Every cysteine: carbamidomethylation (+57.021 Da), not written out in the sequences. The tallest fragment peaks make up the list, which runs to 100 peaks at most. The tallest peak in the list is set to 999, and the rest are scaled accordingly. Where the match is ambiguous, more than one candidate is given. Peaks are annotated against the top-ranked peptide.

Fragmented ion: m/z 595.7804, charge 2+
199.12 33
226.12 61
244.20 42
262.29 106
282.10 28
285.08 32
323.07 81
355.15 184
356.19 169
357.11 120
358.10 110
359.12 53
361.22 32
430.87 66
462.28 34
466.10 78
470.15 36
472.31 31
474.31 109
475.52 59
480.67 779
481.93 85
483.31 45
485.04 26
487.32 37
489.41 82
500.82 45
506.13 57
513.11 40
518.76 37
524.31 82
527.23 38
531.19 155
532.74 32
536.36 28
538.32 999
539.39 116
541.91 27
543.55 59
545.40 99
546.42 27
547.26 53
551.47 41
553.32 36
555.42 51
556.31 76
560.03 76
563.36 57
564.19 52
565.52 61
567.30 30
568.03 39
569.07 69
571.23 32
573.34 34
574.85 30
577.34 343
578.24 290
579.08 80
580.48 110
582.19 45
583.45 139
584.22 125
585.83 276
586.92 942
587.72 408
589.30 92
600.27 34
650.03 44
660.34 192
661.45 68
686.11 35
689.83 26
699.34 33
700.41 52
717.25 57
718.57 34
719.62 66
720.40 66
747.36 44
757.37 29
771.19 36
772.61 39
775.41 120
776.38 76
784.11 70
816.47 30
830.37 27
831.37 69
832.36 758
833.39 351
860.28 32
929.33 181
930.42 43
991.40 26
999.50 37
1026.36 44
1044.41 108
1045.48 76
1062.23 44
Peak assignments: 262.29 y2 | 361.22 y3 | 474.31 y4 | 660.34 y6 | 775.41 y7 | 832.36 y8 | 480.67 y9++ | 538.32 y10++ | 531.19 b5 | 717.25 b7 | 830.37 b8 | 929.33 b9 | 1044.41 b10 | 757.37 y7-H2O | 513.11 b5-H2O | 571.23 b6-NH3 | 699.34 b7-H2O | 1026.36 b10-H2O | 586.92 precursor-H2O++ | 661.45 y6 isotope | 776.38 y7 isotope | 833.39 y8 isotope | 930.42 b9 isotope | 1045.48 b10 isotope
Possible peptides: {"DDKGDGELVDK": "near certain"}
Modified residues: none
Formula: C48H79N13O22
Calculated mass: 1189.5463 Da
Explained intensity: 49%
Cleavages seen: 9 of 10
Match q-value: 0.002
From protein: 6-phosphogluconate dehydrogenase, decarboxylating (KP509_32G075900, A0A8T2QV89)
Observed mass: 1189.546 Da

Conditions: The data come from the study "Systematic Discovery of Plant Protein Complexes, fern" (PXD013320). The specimen is from Ceratopteris richardii. Conditions of this sample: run type: fraction series; material: frond extract; extract: native extract, size exclusion chromatography. Cleavage enzyme: trypsin. MS/MS acquired on Orbitrap Fusion. Low-resolution MS/MS; allow 0.5 m/z on fragment masses.